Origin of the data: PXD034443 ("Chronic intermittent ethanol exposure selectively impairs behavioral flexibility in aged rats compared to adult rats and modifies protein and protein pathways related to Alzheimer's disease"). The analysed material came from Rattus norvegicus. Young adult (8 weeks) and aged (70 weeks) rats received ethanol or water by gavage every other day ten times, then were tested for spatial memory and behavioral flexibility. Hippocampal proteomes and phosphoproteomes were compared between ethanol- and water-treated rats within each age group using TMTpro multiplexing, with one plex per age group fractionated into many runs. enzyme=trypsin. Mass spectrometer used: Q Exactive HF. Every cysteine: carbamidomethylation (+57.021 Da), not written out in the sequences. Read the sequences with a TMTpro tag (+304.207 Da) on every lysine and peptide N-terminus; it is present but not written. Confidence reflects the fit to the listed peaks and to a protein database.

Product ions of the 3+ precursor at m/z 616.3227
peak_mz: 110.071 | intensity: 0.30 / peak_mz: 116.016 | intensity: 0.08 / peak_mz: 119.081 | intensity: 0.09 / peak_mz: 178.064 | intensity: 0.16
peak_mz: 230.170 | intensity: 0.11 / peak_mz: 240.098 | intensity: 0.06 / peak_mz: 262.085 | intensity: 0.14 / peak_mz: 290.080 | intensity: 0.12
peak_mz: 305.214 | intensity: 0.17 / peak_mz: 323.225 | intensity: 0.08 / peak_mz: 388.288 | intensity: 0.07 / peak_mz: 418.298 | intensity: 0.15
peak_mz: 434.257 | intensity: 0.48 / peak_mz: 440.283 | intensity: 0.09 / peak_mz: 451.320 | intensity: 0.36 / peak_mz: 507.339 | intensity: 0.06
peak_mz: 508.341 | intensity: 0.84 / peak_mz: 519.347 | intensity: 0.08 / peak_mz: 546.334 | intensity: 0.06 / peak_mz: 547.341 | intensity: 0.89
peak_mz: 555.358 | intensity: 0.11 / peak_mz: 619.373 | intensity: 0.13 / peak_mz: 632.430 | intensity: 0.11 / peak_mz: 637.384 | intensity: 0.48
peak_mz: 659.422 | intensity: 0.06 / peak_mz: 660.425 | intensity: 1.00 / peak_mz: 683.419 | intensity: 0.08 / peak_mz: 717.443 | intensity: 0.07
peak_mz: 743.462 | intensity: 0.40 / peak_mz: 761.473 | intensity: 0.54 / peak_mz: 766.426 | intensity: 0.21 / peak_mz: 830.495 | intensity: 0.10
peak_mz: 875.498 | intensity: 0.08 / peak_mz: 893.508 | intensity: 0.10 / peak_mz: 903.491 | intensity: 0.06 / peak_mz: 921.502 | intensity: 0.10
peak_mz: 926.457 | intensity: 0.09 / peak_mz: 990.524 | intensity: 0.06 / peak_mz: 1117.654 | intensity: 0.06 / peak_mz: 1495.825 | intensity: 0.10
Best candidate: ELLTCCEEGK - near certain, 99%
Mods: only the fixed ones; Formula: C65[13C]14H133N15[15N]4O26S2; Share of listed intensity explained: 75%; Backbone bonds with an ion: 9 of 9; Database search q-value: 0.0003
What each peak is: 262.09: int(TC) | 290.08: int(CE) | 305.21: intact tag | 434.26: b1 | 451.32: y1 | 508.34: y2 | 519.35: a2 | 547.34: b2 | 619.37: y3-H2O | 632.43: a3 | 637.38: y3 | 660.43: b3 | 743.46: b4-H2O | 761.47: b4 | 766.43: y4 | 893.51: a5 | 903.49: b5-H2O | 921.50: b5 | 926.46: y5